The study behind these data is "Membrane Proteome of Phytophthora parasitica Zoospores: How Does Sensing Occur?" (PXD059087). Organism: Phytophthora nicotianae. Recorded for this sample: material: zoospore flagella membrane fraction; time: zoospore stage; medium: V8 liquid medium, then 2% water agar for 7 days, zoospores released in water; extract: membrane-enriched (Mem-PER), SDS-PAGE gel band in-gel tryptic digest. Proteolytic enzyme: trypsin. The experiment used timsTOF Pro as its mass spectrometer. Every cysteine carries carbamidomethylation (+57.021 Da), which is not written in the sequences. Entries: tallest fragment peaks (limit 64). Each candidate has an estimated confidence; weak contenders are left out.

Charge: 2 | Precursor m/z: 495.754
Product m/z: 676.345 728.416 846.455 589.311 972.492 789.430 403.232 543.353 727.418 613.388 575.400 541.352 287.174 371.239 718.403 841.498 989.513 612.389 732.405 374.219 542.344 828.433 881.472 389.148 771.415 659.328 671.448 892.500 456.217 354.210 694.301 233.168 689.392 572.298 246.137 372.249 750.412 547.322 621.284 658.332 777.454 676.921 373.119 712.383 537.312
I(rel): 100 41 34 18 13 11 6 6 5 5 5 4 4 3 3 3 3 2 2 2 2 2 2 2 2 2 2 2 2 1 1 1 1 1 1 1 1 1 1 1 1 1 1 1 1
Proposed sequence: GSGISWDLR - confident, 99%
Molecular formula: C43H67N13O14
Calculated mass: 989.4930 Da
Intensity explained: 58%
Bond coverage: 5 of 8
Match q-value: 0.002
Observed mass: 989.493 Da
Order not shown by the fragments: G1-S2, D7-R9
Ions assigned: 403.232 is y3; 589.311 is y4; 676.345 is y5; 789.430 is y6; 846.455 is y7; 658.332 is y5-H2O; 771.415 is y6-H2O; 828.433 is y7-H2O; 389.148 is int(SWD)
Probably mixed in: FIDAGIPVR (2+), giving 371.239 is y3; 541.352 is y5; 612.389 is y6; 727.418 is y7